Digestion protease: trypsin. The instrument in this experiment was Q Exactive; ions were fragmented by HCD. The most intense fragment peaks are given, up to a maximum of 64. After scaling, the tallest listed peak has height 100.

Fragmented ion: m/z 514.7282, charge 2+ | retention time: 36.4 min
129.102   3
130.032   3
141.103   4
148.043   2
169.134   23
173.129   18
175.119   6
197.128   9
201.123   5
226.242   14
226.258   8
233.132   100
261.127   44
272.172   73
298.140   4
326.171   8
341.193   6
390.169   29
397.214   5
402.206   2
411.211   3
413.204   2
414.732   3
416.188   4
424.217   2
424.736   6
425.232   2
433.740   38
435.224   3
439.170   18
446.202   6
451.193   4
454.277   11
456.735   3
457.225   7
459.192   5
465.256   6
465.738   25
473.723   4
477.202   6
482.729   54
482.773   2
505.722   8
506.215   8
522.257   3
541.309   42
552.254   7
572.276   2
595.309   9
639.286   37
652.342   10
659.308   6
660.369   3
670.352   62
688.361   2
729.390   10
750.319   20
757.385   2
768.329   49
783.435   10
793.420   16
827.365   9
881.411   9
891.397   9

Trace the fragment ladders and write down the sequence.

Neutral mass 1027.442 Da (precursor m/z 514.7282, 2+).

The y series goes from the C-terminus, and its starting value is water plus a proton (19.018):
y1 175.119: +156.101 = R
y2 272.172: +97.053 = P
y3 439.170: +166.998 = S(+79.97)
y4 552.254: +113.084 = L/I
y5 639.286: +87.032 = S
y6 768.329: +129.043 = E
y7 881.411: +113.082 = L/I
From the last y ion to the whole peptide (MH+): 147.04 = M(+15.99)

Series: b; read from: N-terminus; start: a proton (1.007):
b2 261.127: +260.120 = possibly L/I + M(+15.99), or P + Y (order not shown)
b3 390.169: +129.042 = E
b4 477.202: +87.033 = S

Answer: the peptide is M[+15.9949]LESIS[+79.9663]PR, with calculated mass 1027.441 Da. These steps cannot tell L from I.

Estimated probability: 0.99
What each peak is:
* 175.119 = y1
* 272.172 = y2
* 439.170 = y3
* 552.254 = y4
* 639.286 = y5
* 768.329 = y6
* 881.411 = y7
* 261.127 = b2
* 390.169 = b3
* 477.202 = b4
* 341.193 = y3-H3PO4
* 454.277 = y4-H3PO4
* 541.309 = y5-H3PO4
* 670.352 = y6-H3PO4
* 750.319 = y6-H2O
* 783.435 = y7-H3PO4
* 197.128 = b2-CH4SO
* 326.171 = b3-CH4SO
* 413.204 = b4-CH4SO
* 459.192 = b4-H2O
* 572.276 = b5-H2O
* 659.308 = b6-H3PO4
* 233.132 = a2
* 465.738 = precursor-H3PO4^2
* 482.729 = precursor-CH4SO^2
* 505.722 = precursor-H2O^2
* 506.215 = precursor-NH3^2
* 173.129 = internal SI-CO
* 201.123 = internal SI